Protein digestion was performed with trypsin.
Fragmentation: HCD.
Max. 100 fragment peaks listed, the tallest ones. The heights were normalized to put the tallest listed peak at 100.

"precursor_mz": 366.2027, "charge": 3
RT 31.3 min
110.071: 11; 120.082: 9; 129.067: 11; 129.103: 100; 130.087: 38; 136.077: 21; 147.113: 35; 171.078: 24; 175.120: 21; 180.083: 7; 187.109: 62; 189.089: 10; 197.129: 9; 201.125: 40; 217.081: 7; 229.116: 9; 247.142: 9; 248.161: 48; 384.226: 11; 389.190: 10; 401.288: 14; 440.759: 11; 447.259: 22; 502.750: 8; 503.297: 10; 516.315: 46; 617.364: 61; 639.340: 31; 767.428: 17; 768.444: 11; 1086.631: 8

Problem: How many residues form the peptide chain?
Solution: Its length is 9 residues.

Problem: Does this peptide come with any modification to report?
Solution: No, nothing to report.

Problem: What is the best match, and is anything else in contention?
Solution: TDLKDYITK
Assignment confidence: 0.99

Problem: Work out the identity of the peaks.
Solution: 147.113 (y1+), 248.161 (y2+), 639.340 (y5+), 767.428 (y6+), 384.226 (y6++), 440.759 (y7++), 217.081 (b2+), 129.103 (y1-H2O+), 130.087 (y1-NH3+), 189.089 (a2+), 136.077 (immonium Y)

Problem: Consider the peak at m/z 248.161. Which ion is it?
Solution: m/z 248.161 is identified as y2+, representing the last 2 residues (TK), charge 1+.

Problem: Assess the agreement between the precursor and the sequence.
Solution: Expected m/z 366.2010; deviation +4.6 ppm.

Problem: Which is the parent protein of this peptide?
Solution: Mitochondrial-processing peptidase subunit beta (MAS1, P10507), residues 193 to 201.

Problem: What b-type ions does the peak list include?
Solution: b2.